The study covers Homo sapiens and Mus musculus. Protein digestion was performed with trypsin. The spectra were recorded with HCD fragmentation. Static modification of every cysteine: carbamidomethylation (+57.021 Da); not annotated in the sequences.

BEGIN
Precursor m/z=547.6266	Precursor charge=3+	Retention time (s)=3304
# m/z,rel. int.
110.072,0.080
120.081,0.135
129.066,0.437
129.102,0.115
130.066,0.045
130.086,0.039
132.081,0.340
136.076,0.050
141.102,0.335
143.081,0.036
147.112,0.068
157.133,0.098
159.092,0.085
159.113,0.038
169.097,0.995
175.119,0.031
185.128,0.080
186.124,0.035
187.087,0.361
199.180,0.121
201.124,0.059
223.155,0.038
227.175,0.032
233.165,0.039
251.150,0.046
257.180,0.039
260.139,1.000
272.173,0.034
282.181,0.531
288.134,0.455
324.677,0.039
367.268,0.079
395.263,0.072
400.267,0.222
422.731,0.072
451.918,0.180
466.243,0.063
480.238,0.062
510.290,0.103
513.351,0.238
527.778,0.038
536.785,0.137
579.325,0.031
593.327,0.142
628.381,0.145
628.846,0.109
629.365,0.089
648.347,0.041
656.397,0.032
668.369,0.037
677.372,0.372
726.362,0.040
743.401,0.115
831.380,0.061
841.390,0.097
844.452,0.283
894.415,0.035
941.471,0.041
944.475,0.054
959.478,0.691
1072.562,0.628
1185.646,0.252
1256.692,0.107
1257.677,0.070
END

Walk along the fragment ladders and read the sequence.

For the precursor at m/z 547.6266 in charge state 3+, the neutral mass is 1639.858 Da.

The y series goes from the C-terminus, and its starting value is water plus a proton (19.018):
y1 147.112: +128.094 = K
y3 400.267: +253.155 = a gap consistent with P + R
y4 513.351: +113.084 = L/I
y5 628.381: +115.030 = D
y6 743.401: +115.020 = D
y7 844.452: +101.051 = T
y8 959.478: +115.026 = D
y9 1072.562: +113.084 = L/I
y10 1185.646: +113.084 = L/I
y11 1256.692: +71.046 = A
Mass difference, last y ion to MH+: 384.17 = a stretch that the mass alone does not identify

Partial sequence: (384.17 Da)ALLDTDDL(253.155 Da)K. Each L may be isoleucine.

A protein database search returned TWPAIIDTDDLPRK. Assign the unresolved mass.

- TWP: calculated 384.180, observed 384.17
- PR: calculated 253.154, observed 253.155
Total: 1639.857 Da calculated, 1639.858 Da from the precursor.

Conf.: 0.99
Assignments:
ion	m/z
y1	147.11
y3	400.27
y4	513.35
y4++	257.18
y5	628.38
y6	743.40
y7	844.45
y7++	422.73
y8	959.48
y8++	480.24
y9	1072.56
y9++	536.79
y10	1185.65
y10++	593.33
y11	1256.69
y11++	628.85
y12++	677.37
y12+++	451.92
b2	288.13
y1-H2O	129.10
y1-NH3	130.09
y8-H2O	941.47
y9-H2O++	527.78
y12-H2O++	668.37
a2	260.14
PA-CO internal	141.10
AI-CO internal	157.13
PA internal	169.10
AI internal	185.13
II-CO internal	199.18
II internal	227.18
PAI internal	282.18
PAII internal	395.26
PAIID internal	510.29
W immonium	159.09